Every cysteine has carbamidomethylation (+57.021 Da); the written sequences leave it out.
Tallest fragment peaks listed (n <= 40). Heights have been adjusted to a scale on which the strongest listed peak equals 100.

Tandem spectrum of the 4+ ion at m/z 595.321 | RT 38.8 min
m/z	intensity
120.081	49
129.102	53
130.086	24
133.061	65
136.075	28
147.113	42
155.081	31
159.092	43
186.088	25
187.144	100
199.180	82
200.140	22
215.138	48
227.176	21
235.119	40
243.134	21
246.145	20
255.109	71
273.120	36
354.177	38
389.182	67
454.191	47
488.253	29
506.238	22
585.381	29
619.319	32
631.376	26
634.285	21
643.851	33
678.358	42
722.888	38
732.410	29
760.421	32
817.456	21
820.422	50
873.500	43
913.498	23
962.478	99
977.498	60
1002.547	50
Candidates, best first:
- GDPHVLLTTSAGNIELELDKQK [90%]
Chemical formula: C103H172N28O36 | Calculated monoisotopic mass: 2377.2489 Da | Share of listed intensity explained: 26% | Bond coverage: 10 of 21 | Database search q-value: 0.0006 | Protein: Peptidyl-prolyl cis-trans isomerase A (ppiA, P0AFL5) | Protein positions: 27-48
Matched peaks:
m/z 129.10: y1-H2O
m/z 130.09: y1-NH3
m/z 147.11: y1
m/z 506.24: b5
m/z 619.32: b6
m/z 631.38: y5
m/z 643.85: y11²⁺
m/z 722.89: y13²⁺
m/z 732.41: b7
m/z 760.42: y6
m/z 873.50: y7
m/z 1002.55: y8

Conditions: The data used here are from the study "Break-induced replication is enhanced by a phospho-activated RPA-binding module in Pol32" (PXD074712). The study's record names Escherichia coli and Saccharomyces cerevisiae. Experimental condition: material: recombinant Trx-Pol32 RBM (aa 248-264) fusion protein expressed in E. coli; treatment: in vitro kinase reaction with TAP-tagged Cdc7. The proteins were cleaved with trypsin. Fragmentation by HCD; spectra measured on Orbitrap Exploris 480.